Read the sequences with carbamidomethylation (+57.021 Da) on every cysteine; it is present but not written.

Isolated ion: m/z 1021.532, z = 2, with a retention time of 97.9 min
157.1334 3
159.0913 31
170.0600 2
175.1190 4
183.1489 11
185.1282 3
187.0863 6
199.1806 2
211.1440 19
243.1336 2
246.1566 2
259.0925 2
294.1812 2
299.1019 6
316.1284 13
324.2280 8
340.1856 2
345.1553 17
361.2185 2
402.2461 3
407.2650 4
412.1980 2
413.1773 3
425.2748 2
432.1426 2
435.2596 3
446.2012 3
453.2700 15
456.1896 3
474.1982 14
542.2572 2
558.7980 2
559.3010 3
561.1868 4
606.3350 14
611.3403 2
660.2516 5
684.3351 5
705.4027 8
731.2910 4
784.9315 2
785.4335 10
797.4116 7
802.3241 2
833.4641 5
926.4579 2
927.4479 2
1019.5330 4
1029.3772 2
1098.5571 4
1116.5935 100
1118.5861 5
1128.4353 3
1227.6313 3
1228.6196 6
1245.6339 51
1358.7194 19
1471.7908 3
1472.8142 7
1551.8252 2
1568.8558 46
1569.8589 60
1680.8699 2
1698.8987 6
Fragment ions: 175.1190 [y1+ +R] | 246.1566 [y2+ +A] | 402.2461 [y4+ +GV] | 606.3350 [y6+ +GF] | 705.4027 [y7+ +V] | 833.4641 [y8+ +Q] | 1019.5330 [y9+ +W] | 1116.5935 [y10+ +P] | 558.7980 [y10++] | 1245.6339 [y11+ +E] | 1358.7194 [y12+ +I] | 1471.7908 [y13+ +L] | 1568.8558 [y14+ +P] | 784.9315 [y14++] | 345.1553 [b3+ +SAW] | 474.1982 [b4+ +E] | 684.3351 [b6+ +PL] | 797.4116 [b7+ +I] | 926.4579 [b8+ +E] | 1227.6313 [y11-H2O+] | 1228.6196 [y11-NH3+] | 1551.8252 [y14-NH3+] | 1680.8699 [y15-NH3+] | 456.1896 [b4-H2O+] | 446.2012 [a4+] | 183.1489 [int. PL-CO] | 211.1440 [int. PL] | 243.1336 [int. IE] | 316.1284 [int. WE] | 324.2280 [int. PLI] | 340.1856 [int. EPL] | 412.1980 [int. PWQ] | 453.2700 [int. EPLI] | 159.0913 [W immonium] | 1569.8589 [y14+ isotope]
Call: SAWEPLIEPWQVGFGVAR (very high)
Mods: none
Theoretical neutral mass: 2041.0421 Da
Matched intensity: 83%
Taxon: Sordaria macrospora
Observed mass: 2041.049 Da
Stretches of unproven order: S1-W3, G13-F14, G15-V16

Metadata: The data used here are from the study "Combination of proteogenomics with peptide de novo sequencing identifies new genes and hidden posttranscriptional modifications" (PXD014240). Species: Sordaria macrospora. Sample conditions: strain: R19027 (wild type); genotype: wild type; genome: PRJNA391581; material: mycelium; time: 7 days; medium: BMM liquid medium; method: trypsin digestion, pH 8. The proteins had been digested by trypsin.